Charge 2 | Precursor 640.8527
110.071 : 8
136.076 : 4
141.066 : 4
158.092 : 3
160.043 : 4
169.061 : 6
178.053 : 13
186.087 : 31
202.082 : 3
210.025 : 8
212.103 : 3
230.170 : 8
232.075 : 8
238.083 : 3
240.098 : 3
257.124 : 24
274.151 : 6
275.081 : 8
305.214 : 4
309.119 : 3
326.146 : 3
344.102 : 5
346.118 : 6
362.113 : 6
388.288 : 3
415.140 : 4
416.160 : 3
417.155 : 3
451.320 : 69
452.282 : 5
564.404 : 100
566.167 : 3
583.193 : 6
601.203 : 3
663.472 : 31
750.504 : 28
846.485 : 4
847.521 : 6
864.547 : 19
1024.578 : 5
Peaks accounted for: {"y_1 +K[TMTpro]": 451.320, "y_2 +I": 564.404, "y_3 +V": 663.472, "y_4 +S": 750.504, "y_5 +N": 864.547, "y_6 +C[Carbamidomethyl]": 1024.578, "b_2 +AN": 186.087, "b_3 +A": 257.124, "b_4 +C[Carbamidomethyl]": 417.155, "y_5-NH3": 847.521, "b_2-NH3": 169.061, "b_3-NH3": 240.098, "b_6-NH3": 601.203, "a_2": 158.092, "internal-NS": 202.082, "internal-AC[Carbamidomethyl]": 232.075, "internal-C[Carbamidomethyl]N": 275.081, "internal-C[Carbamidomethyl]NS-H2O": 344.102, "internal-NAC[Carbamidomethyl]": 346.118, "internal-C[Carbamidomethyl]NS": 362.113, "cleaved tag": 305.214}
Best hit: ANAC[Carbamidomethyl]NSVIK[TMTpro]
Estimated confidence: near certain, 99%
Molecular formula: C47[13C]7H94N14[15N]2O17S | Calculated mass: 1279.6879 Da | Precursor mass error: +2.3 ppm | Explained intensity: 79% | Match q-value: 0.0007 | Taxon: Mus musculus | Measured neutral mass: 1279.691 Da

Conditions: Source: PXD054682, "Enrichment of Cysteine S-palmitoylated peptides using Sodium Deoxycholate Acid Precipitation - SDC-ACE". The study covers Acyrthosiphon pisum and Mus musculus. Conditions of this sample: material: tissue membrane protein fraction (pooled TMT mix of six tissues); tmt channels: kidney, heart, brain, liver, brown adipose tissue, white adipose tissue (2 replicates each), tissue mixture; extract: SDC-ACE enriched de-palmitoylated peptides; method: TMTpro labelling, high pH RP fractionation, Orbitrap Exploris 480, HCD; fraction: high pH fraction 04. For digestion, trypsin was used. Fragmentation mode: HCD.